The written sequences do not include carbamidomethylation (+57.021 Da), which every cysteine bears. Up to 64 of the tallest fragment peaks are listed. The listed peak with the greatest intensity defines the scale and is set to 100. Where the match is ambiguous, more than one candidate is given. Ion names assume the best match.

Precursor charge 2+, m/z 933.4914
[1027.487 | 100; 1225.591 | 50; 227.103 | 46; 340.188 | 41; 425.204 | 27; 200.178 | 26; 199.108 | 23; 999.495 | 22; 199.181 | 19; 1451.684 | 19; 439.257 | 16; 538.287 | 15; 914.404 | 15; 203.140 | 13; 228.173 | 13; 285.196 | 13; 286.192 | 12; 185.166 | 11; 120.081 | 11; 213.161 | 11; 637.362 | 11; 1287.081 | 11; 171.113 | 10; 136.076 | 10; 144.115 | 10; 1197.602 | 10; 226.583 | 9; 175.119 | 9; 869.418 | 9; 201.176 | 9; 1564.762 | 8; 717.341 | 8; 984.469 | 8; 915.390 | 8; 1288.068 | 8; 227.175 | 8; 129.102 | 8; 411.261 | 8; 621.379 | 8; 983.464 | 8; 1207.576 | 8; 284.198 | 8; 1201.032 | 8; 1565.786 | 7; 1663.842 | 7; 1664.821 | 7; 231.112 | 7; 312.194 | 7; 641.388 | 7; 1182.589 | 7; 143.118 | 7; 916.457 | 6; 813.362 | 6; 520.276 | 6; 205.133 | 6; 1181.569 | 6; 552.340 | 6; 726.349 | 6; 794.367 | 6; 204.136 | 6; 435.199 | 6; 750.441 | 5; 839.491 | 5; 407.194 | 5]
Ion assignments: y2 +LA 203.14 | y6 641.39 | y8 +PT 839.49 | b6 813.36 | b7 +T 914.40 | b8 +L 1027.49 | b10 +PT 1225.59 | b12 +PE 1451.68 | b12(2+) 726.35 | b13 +L 1564.76 | b14 +V 1663.84 | y3-H2O 284.20 | b10-H2O 1207.58 | b12-H2O(2+) 717.34 | a8 999.50 | a10 1197.60 | TLP internal 312.19 | PEL internal 340.19 | PTPE internal 425.20 | PELV internal 439.26 | PTPEL internal 538.29 | PELVL internal 552.34 | PTPELV internal 637.36 | imm. Y 136.08
Assignment: RENYSYTLPTPELVLA
Confidence: highly likely, 90%
PTMs: none
Elemental formula: C85H132N20O27
Precursor error: +6.0 ppm
Explained intensity: 51%

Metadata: The sample analysed here came from Arabidopsis thaliana. Conditions of this sample: strain: Col-0; genotype: wild type; treatment: 15N metabolic labelling. The proteins had been digested by trypsin. Spectra were recorded on Orbitrap Exploris 240 using HCD fragmentation.